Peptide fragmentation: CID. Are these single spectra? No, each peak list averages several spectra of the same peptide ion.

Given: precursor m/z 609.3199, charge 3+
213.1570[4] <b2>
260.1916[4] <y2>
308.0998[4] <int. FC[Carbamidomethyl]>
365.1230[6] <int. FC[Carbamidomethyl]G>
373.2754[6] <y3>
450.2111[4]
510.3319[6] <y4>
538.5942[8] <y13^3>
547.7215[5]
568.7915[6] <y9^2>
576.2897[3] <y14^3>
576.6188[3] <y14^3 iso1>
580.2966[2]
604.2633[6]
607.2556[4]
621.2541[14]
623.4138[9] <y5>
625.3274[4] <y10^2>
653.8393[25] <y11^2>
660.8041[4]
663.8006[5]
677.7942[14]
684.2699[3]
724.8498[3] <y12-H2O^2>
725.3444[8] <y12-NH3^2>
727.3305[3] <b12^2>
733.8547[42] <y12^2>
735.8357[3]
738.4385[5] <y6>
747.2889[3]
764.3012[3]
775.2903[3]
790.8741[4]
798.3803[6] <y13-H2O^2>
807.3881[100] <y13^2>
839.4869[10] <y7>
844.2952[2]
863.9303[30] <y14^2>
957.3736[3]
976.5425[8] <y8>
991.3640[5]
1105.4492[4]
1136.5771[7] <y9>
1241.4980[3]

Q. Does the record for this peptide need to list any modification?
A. Affirmative: carbamidomethylation on C4 and carbamidomethylation on C7.

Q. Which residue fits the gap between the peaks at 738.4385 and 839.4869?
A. A residue mass of 101.0477, that of threonine (T), matches the observed gap of 101.0484.

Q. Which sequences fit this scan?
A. VLFC[Carbamidomethyl]GIC[Carbamidomethyl]HTDLHIIK, firm, 99%